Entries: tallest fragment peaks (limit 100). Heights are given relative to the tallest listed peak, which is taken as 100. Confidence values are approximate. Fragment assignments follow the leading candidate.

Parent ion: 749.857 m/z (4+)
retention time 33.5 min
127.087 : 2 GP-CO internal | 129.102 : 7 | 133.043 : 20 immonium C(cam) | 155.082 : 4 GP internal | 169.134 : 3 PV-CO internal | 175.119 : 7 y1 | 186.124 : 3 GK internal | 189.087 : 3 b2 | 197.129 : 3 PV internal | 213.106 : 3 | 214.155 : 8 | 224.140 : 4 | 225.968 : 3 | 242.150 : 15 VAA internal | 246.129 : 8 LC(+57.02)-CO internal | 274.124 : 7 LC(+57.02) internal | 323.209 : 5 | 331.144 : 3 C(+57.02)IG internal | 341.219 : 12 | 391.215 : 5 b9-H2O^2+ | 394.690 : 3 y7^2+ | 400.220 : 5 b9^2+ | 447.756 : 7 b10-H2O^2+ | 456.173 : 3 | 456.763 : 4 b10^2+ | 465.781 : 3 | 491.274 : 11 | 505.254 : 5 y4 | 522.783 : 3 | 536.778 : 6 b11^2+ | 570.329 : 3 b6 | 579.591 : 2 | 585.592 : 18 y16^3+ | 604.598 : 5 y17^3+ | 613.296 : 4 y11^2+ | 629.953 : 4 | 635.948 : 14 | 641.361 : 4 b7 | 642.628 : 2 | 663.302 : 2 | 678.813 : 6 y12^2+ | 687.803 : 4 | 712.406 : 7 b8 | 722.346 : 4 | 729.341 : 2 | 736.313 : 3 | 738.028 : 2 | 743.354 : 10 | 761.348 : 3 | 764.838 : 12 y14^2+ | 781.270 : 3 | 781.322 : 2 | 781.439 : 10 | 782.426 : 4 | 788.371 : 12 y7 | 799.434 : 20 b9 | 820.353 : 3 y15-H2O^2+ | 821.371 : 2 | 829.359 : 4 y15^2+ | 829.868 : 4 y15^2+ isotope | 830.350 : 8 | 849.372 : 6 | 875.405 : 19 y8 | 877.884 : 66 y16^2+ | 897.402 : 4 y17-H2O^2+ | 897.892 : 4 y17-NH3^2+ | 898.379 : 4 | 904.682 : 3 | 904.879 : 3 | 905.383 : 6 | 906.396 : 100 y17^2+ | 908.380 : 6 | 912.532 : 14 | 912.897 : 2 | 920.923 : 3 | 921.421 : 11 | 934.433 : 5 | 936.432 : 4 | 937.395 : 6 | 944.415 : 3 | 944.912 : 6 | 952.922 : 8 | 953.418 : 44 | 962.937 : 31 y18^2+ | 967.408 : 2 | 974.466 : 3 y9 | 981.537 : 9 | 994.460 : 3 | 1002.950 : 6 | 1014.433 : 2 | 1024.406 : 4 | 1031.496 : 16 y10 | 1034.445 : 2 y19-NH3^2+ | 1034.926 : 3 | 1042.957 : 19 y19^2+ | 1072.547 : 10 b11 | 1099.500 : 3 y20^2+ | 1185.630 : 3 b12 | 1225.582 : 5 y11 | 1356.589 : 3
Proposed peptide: TSGKPVAASLC(+57.02)IGPEGDMH(+57.02)GVSPGEC(+57.02)AVR [75%]; none of these [25%]
Measured neutral mass: 2995.399 Da

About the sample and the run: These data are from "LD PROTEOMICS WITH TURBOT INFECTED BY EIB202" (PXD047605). The sample originates from Scophthalmus maximus. Sample details: material: liver lipid droplets; time: 48 hours post-injection; treatment: PBS injection (control). The enzyme used for digestion was trypsin. Measured on Q Exactive HF (HCD).